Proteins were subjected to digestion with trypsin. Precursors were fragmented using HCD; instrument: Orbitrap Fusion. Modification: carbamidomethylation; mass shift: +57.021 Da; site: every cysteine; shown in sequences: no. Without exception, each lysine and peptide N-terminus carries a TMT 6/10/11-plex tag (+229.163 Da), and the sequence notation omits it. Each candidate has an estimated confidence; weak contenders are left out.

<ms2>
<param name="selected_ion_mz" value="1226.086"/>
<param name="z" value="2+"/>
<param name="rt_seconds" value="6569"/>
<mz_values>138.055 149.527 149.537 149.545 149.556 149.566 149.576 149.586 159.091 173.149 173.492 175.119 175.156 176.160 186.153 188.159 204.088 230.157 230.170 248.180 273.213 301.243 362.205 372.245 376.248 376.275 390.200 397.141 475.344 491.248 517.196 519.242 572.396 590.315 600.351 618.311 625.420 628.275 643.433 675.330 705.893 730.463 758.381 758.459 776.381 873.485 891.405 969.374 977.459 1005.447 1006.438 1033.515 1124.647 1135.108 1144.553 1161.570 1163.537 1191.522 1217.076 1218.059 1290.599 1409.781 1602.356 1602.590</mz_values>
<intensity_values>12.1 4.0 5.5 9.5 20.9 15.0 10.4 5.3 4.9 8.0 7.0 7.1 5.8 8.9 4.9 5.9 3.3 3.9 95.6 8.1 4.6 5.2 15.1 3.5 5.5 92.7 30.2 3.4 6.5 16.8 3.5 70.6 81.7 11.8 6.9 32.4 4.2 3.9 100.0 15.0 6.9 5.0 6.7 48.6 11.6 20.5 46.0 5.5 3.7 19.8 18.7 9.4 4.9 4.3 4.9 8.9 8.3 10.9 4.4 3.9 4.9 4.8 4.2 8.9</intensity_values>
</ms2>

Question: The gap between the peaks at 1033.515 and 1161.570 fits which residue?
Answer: Gap: 128.055 | Match: glutamine (Q) | Residue mass: 128.059

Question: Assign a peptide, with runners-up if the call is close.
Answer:
1) CEVGTDNWVQCN[+0.9840]DAPVK (prob. 99%)

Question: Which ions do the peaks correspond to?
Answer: 643.433 is y4; 230.170 is whole tag; 376.275 is y1; 572.396 is y3; 519.242 is b2; 758.459 is y5; 891.405 is b6; 618.311 is b3; 390.200 is b1; 873.485 is y6; 1005.447 is b7; 491.248 is a2; 362.205 is a1; 675.330 is b4; 590.315 is a3; 776.381 is b5; 1191.522 is b8; 1033.515 is y7; 1161.570 is y8; 1163.537 is a8; 475.344 is y2; 159.091 is immonium W; 1290.599 is b9; 1144.553 is y8-NH3; 1217.076 is parent-H2O 2+; 625.420 is y4-H2O; 977.459 is a7

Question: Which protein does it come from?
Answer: Myomesin 2 (MYOM2, A0A8D1E6J6), residues 444 to 460 (not unique: other genes encoding it, 1).

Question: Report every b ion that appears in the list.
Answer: b1, b2, b3, b4, b5, b6, b7, b8 and b9.

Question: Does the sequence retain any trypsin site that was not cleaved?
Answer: No missed sites.

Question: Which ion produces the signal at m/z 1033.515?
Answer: Assignment for m/z 1033.515: y7, i.e. the last 7 residues (CNDAPVK), charge 1+.